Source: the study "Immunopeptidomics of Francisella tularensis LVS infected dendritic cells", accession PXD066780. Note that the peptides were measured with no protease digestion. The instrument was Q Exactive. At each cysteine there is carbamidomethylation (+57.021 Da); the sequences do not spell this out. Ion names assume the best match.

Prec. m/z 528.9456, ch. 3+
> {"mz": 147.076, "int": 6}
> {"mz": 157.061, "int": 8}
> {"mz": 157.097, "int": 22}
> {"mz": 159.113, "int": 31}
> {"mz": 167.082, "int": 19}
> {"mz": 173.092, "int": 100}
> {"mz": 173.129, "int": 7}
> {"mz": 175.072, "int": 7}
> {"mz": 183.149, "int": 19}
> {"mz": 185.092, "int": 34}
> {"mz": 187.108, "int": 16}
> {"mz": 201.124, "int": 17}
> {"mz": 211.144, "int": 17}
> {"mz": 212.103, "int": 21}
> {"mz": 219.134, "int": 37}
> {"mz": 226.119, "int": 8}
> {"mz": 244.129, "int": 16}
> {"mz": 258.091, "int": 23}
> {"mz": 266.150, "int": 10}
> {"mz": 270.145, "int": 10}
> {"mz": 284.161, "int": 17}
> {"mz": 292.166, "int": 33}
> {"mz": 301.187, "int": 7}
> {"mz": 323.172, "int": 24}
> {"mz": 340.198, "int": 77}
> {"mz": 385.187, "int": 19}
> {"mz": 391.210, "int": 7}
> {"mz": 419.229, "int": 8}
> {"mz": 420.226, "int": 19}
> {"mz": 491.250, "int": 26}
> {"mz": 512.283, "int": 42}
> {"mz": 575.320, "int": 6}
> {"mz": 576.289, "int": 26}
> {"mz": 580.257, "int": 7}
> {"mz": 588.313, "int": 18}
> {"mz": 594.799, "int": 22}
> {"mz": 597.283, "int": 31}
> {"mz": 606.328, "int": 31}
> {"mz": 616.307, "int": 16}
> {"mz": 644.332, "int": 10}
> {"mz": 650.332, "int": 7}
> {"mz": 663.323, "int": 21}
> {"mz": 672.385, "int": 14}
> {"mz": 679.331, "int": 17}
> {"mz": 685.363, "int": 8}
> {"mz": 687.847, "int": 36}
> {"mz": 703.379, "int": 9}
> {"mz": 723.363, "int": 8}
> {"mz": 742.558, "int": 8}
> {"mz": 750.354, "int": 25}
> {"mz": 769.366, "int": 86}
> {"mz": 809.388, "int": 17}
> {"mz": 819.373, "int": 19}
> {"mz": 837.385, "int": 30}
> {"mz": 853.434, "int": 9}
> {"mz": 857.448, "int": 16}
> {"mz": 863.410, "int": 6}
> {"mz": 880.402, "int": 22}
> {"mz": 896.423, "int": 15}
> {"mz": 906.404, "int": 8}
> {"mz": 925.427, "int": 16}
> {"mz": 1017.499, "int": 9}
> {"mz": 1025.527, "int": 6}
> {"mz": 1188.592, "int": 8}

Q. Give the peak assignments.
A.
  173.092 y2
  183.149 a2
  211.144 b2
  284.161 y3-NH3
  301.187 y3
  340.198 internal-PNK
  385.187 y7++
  420.226 internal-YKQ
  491.250 y13+++
  512.283 y5
  575.320 internal-PSVYK
  594.799 y10++
  597.283 internal-PCPNK
  644.332 y11++
  679.331 y12-NH3++
  687.847 y12++
  703.379 internal-PSVYKQ
  769.366 y7
  880.402 y8-NH3
  1025.527 y9
  1188.592 y10

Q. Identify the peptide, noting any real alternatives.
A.
1. LPSVYKQPCPNKPG [99%]